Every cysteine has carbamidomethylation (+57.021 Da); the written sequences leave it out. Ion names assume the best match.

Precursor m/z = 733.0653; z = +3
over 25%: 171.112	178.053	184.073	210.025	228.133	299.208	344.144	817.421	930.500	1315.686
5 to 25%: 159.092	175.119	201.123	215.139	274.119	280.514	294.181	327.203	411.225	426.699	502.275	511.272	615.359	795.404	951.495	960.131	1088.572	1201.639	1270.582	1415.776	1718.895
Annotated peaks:
344.144 → IDD internal
1315.686 → y13
228.133 → b3
171.112 → b2
817.421 → y7
299.208 → a4
930.500 → y8
502.275 → y4
1088.572 → y10
327.203 → b4
1201.639 → y11
615.359 → y5
294.181 → y2
Ranking:
* AVGVIDDLVGGLSALSDLHAFK (0.99)
Mods: none
Calculated mass: 2196.1790 Da
Share of listed intensity explained: 49%
Backbone bonds with an ion: 11 of 21
From protein: Hemoglobin subunit alpha-like (LOC106601078, A0A1S3R7W5)
Position in protein: 71-92
Protein's organism: Salmo salar
Neutral mass: 2196.174 Da
Peptide ends: one end was not made by the enzyme
Stretches of unproven order: A1-V2, I5-V9, S13-A14, S16-D17, H19-A20, F21-K22

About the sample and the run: The sample derives from Salmo salar. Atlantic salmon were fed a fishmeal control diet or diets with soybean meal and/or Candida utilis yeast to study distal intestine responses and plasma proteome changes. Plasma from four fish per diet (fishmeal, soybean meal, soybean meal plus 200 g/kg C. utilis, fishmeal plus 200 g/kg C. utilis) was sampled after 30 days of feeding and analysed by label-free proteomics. Sample conditions: material: blood plasma. Peptides were produced with trypsin as the protease. Data were collected on Q Exactive.